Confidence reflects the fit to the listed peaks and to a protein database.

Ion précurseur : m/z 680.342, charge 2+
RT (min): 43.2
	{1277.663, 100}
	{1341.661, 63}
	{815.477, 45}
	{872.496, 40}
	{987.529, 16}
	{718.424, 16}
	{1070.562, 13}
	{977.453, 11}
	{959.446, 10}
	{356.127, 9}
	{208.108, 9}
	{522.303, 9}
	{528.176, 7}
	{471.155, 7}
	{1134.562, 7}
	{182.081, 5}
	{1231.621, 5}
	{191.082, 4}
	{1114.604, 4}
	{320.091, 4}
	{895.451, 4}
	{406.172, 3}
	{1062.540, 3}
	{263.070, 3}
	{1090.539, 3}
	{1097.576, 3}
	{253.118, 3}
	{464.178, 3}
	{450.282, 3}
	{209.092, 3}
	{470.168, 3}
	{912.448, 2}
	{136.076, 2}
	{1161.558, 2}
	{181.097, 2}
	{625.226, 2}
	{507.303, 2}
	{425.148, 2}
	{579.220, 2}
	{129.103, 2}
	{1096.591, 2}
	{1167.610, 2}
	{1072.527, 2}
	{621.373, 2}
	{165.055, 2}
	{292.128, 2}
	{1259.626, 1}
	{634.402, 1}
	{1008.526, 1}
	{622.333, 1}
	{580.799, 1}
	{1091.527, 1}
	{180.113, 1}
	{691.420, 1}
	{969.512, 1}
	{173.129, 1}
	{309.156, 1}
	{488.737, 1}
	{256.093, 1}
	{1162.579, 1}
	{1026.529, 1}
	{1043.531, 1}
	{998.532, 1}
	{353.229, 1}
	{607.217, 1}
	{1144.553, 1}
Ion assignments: y(7) = 815.48, y(8) = 872.50, y(9) = 987.53, y(6) = 718.42, y(10)-CH4SO = 1070.56, b(9)-NH3 = 977.45, b(3)-NH3 = 356.13, b(2)-H2O = 208.11, y(4) = 522.30, b(5)-NH3 = 528.18, b(4)-NH3 = 471.16, y(10) = 1134.56, y(1) = 182.08, y(11) = 1231.62, b(11)-CH4SO = 1114.60, internal M[Oxidation]DG = 320.09, internal M[Oxidation]D = 263.07, b(10)-NH3 = 1090.54, y(2) = 253.12, internal PPVR = 450.28, b(2)-NH3 = 209.09, b(4)-H2O = 470.17, imm. Y = 136.08, b(6)-NH3 = 625.23, y(11)-CH4SO = 1167.61, y(5) = 621.37, internal PPVRIA = 634.40, b(11)-H2O^2 = 580.80, y(9)-H2O = 969.51, b(3)-CH4SO = 309.16, b(9)-H2O^2 = 488.74, internal PVR = 353.23
Likeliest peptide: QPM[Oxidation]DGPPVRIAY
Assignment confidence: 99%
Runners-up: -
PTMs: oxidation on M3
Chemical formula: C60H94N16O18S
Explained intensity: 51%
Backbone bonds with an ion: 10 of 11
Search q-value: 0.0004
Organism: Homo sapiens
Precursor neutral mass: 1358.669 Da
Order not fixed by the main ion series: R9-I10

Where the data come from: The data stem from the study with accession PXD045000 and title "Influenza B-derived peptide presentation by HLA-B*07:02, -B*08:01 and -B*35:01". organism=Homo sapiens. Recorded for this sample: strain: C1R.B*35:01; material: B-lymphoblastoid cells; genotype: transfected with HLA-B*35:01; treatment: uninfected; extract: HLA class I peptides immunopurified with W6/32 antibody; fraction: pool 9. Digestion: none; peptides measured without protease treatment. MS used: Q Exactive.